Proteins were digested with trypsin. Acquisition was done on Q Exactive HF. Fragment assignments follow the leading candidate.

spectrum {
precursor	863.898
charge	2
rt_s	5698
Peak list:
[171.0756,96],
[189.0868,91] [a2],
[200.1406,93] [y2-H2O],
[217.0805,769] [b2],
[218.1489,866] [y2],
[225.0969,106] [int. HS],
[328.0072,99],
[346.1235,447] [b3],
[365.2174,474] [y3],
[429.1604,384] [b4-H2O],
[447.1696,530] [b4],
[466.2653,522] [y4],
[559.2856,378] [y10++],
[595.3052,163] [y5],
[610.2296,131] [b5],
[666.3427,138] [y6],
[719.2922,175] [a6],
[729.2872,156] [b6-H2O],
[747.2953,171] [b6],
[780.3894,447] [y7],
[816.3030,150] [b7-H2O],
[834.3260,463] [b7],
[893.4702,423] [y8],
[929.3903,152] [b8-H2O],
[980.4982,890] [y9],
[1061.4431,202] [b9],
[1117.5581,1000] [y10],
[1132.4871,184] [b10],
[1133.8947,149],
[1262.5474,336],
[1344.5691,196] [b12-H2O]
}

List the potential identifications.
TDETYHSINAETFAK
Match probability: 0.99

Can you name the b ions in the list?
b2, b3, b4, b5, b6, b7, b9 and b10.